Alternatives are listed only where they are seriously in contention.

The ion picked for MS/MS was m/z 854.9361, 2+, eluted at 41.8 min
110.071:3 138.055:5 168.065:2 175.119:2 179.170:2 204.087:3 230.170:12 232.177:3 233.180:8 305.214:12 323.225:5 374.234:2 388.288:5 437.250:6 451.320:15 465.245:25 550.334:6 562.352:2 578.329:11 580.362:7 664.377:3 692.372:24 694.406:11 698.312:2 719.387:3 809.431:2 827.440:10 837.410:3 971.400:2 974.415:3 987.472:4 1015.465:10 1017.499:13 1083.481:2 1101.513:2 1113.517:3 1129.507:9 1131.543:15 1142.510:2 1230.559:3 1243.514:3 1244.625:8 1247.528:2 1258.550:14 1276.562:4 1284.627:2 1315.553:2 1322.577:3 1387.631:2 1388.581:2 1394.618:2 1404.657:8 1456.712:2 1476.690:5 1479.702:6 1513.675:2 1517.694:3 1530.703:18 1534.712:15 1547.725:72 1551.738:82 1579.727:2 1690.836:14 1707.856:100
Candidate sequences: {"(tmtpro)-C(cam)INYC(cam)NEK(tmtpro)": "99%"}
Modifications: a TMTpro tag on the N-terminus, carbamidomethylation on C1, carbamidomethylation on C5 and a TMTpro tag on K8
Elemental formula: C60[13C]14H119N15[15N]4O22S2
Mass error: +0.4 ppm
Neutral mass: 1707.858 Da
Order not shown by the fragments: Y4-C5
Annotation: y1 = 451.320, y2 = 580.362, y3 = 694.406, y5 = 1017.499, y6 = 1131.543, y7 = 1244.625, b1 = 465.245, b2 = 578.329, b3 = 692.372, b5 = 1015.465, b6 = 1129.507, b7 = 1258.550, y2-H2O = 562.352, a1 = 437.250, a2 = 550.334, a3 = 664.377, a5 = 987.472, a6 = 1101.513, a7 = 1230.559, intact tag = 305.214

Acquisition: Sampled organism(s): Rattus norvegicus. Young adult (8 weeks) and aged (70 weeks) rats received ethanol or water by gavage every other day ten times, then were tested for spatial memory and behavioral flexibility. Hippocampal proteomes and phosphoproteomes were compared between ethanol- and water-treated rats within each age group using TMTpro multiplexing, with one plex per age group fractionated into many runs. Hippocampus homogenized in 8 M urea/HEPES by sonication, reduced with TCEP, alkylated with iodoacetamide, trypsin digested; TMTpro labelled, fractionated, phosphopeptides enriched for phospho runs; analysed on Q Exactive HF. Conditions of this sample: material: hippocampus; time: aged (70 weeks old at start); tmt mix: ethanol gavage and water gavage rats; fraction: 4. Proteins were cut into peptides with trypsin. These spectra were measured on Q Exactive HF.